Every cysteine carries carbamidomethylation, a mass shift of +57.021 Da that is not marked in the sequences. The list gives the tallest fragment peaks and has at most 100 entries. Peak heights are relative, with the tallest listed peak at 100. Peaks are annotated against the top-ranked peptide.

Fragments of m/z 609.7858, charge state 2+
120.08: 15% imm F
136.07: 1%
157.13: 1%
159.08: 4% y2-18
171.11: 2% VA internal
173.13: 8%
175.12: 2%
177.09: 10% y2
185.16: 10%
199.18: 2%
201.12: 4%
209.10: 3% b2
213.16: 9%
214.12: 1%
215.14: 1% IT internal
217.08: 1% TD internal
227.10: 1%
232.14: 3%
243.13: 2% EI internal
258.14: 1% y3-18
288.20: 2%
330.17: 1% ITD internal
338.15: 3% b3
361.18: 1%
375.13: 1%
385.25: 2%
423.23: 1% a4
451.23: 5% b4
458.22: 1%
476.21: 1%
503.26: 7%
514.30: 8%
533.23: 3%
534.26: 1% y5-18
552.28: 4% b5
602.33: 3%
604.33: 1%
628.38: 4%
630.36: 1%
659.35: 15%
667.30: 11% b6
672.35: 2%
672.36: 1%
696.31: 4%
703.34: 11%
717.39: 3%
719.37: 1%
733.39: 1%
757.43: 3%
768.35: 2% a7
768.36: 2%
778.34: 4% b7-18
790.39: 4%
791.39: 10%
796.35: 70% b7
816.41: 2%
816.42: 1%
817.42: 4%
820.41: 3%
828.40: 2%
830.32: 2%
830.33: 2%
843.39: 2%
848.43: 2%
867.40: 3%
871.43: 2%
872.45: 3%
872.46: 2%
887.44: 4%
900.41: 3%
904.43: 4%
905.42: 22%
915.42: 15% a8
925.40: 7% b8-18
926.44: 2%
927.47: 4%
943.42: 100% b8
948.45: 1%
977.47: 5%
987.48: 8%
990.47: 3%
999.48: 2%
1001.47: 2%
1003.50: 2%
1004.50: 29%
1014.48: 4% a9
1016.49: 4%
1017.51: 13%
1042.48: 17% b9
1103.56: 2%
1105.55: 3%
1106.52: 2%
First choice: AHEITDEFVAS
Conf.: 0.99
Elemental formula: C53H79N13O20
Matched intensity: 51%
Neutral mass: 1217.557 Da
Stretches of unproven order: A1-H2, A10-S11

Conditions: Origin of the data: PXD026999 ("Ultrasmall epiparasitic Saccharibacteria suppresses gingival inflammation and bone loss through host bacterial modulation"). Source organism: Schaalia odontolytica. Digestion protease: trypsin. Instrument = Orbitrap Fusion.